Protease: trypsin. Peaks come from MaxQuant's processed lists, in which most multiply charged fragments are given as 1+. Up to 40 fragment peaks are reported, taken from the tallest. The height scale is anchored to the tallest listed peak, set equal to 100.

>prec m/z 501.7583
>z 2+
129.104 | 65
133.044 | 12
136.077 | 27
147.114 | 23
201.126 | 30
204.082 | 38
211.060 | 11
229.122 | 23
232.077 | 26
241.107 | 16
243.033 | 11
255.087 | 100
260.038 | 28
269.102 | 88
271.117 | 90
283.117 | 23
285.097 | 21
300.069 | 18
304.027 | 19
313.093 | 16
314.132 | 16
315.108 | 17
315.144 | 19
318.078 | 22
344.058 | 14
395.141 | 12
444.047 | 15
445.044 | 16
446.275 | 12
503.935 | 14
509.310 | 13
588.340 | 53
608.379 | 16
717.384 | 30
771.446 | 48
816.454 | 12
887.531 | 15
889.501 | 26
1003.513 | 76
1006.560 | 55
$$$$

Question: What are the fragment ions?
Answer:
| m/z | ion |
|---|---|
| 147.114 | y1 |
| 509.310 | y4 |
| 608.379 | y5 |
| 771.446 | y6 |
| 232.077 | b2 |
| 395.141 | b3 |
| 129.104 | y1-18 |
| 201.126 | y2-17 |
| 133.044 | a1 |
| 204.082 | a2 |
| 136.077 | immonium Y |

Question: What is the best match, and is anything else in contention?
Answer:
* C(cam)AYVYKAK | 99%

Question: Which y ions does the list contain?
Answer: y1, y4, y5 and y6.

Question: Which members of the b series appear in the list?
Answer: b2 and b3.

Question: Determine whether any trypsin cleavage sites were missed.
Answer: 1 altogether: after K6.

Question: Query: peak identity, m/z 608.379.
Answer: The signal at m/z 608.379 corresponds to y5, namely the last 5 residues (VYKAK), charge 1+.